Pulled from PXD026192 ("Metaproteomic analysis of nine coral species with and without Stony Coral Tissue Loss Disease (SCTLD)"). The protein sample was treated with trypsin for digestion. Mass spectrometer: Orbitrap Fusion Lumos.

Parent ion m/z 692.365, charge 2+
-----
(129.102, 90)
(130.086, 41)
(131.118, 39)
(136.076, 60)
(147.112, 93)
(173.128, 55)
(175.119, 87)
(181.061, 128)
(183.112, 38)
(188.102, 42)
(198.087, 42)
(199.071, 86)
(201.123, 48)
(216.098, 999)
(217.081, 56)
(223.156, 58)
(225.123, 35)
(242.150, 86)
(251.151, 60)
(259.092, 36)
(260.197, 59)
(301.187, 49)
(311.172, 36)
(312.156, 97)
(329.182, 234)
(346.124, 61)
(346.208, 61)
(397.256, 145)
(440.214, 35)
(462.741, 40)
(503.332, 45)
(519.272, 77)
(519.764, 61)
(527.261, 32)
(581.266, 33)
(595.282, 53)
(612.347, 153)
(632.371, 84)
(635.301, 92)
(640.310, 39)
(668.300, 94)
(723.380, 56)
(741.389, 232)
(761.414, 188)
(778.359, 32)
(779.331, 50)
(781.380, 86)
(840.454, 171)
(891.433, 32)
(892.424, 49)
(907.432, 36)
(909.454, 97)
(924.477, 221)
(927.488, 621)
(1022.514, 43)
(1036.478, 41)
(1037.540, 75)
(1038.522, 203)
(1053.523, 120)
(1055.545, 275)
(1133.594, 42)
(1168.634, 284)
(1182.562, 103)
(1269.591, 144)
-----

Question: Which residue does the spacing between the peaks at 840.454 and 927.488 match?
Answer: Taking the difference yields 87.034, in agreement with serine (S), residue mass 87.032.

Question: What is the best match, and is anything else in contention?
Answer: {"SQLQSVESQHIK": "almost certain"}

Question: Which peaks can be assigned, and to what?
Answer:
- 129.102: y1-H2O
- 130.086: y1-NH3
- 147.112: y1
- 188.102: a2
- 198.087: b2-H2O
- 199.071: b2-NH3
- 216.098: b2
- 217.081: int. ES
- 223.156: int. HI-CO
- 242.150: int. QL
- 251.151: int. HI
- 260.197: y2
- 301.187: a3
- 311.172: b3-H2O
- 312.156: b3-NH3
- 329.182: b3
- 397.256: y3
- 440.214: b4-NH3
- 519.272: y9-H2O^2
- 519.764: y9-NH3^2
- 612.347: y5
- 723.380: y6-H2O
- 741.389: y6
- 840.454: y7
- 927.488: y8
- 1037.540: y9-H2O
- 1038.522: y9-NH3
- 1055.545: y9
- 1168.634: y10

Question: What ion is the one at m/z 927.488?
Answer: What appears at m/z 927.488 is y8, namely the last 8 residues (SVESQHIK), charge 1+.

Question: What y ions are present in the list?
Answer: y1, y2, y3, y5, y6, y7, y8, y9 and y10.